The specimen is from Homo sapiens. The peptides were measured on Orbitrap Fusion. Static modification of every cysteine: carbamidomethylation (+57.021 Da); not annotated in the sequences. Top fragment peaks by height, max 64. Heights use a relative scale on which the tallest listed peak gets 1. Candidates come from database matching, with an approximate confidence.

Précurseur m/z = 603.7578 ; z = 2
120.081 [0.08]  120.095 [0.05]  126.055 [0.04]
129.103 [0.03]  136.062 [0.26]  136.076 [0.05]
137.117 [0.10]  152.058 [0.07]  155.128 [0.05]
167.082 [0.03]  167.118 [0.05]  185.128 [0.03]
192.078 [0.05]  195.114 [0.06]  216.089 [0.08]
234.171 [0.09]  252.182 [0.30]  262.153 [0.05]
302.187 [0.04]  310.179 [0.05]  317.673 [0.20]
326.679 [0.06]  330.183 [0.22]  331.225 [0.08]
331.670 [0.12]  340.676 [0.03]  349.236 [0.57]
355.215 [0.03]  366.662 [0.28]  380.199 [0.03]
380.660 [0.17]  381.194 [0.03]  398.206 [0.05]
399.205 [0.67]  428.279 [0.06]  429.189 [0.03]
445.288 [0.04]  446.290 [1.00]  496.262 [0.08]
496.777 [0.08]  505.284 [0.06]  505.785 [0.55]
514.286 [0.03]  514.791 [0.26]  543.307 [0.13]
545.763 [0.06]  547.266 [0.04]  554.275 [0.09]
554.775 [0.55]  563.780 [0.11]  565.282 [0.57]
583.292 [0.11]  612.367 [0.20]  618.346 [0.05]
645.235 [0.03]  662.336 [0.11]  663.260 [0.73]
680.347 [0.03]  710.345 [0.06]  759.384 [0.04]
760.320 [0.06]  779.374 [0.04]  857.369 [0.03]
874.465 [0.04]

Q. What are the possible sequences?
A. R(+10.01)YS(+79.97)PS(+79.97)PPPK(+8.01) (very strong)

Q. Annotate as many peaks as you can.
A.
  155.128 y1
  252.182 y2
  349.236 y3
  446.290 y4
  710.345 y6
  330.183 b2
  137.117 y1-18
  234.171 y2-18
  331.225 y3-18
  428.279 y4-18
  612.367 y6-98
  399.205 b3-98
  496.262 b4-98
  663.260 b5-98
  380.660 b6-98^2
  857.369 b7-98
  429.189 b7-98^2
  302.187 a2
  554.775 parent-98^2
  167.118 internal PP-28
  195.114 internal PP
  136.076 imm(Y)